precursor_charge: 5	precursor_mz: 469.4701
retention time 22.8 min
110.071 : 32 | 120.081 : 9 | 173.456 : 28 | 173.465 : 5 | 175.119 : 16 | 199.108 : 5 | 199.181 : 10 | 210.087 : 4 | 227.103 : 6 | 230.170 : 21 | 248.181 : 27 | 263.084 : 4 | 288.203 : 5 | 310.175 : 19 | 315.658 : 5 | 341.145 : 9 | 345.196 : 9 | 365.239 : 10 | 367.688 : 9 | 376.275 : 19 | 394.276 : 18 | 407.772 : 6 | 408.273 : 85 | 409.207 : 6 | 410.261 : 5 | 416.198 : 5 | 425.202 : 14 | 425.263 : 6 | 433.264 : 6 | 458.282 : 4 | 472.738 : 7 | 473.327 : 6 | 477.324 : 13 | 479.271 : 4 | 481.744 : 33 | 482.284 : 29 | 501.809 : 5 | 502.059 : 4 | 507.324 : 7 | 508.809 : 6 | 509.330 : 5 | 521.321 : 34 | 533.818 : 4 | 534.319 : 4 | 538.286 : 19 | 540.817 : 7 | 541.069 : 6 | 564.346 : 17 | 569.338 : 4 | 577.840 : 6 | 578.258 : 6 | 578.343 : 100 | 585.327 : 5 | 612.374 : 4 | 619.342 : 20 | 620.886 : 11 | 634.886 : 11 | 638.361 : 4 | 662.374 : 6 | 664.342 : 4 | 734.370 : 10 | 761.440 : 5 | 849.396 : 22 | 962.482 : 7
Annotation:
175.119,y1
288.203,y2
425.263,y3
482.284,y4
619.342,y5
310.175,y5^2
734.370,y6
367.688,y6^2
849.396,y7
425.202,y7^2
962.482,y8
481.744,y8^2
538.286,y9^2
345.196,b1
458.282,b2
408.273,b3^2
521.321,b5^2
578.343,b6^2
634.886,b7^2
416.198,y7-H2O^2
472.738,y8-H2O^2
569.338,b6-H2O^2
199.108,int PE-CO
227.103,int PE
341.145,int PEN
110.071,Imm-H
230.170,tag ion
Sequence: [+229.1629]-DLK[+229.1629]PENILLDDHGHIR
Match probability: 99%
Molecular formula: C98[13C]8H173N27[15N]2O30
Calculated monoisotopic mass: 2342.3112 Da
Precursor mass error: +1.2 ppm
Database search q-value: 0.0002
Protein match: G protein-coupled receptor kinase 6 (GRK6, P43250)
Protein positions: 311-326
Measured neutral mass: 2342.314 Da
Order not fixed by the main ion series: P4-E5

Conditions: Species of origin: Homo sapiens. Experimental condition: material: sperm from semen; clinical group: normal. Digestion protease: trypsin. Acquired on Orbitrap Fusion with HCD.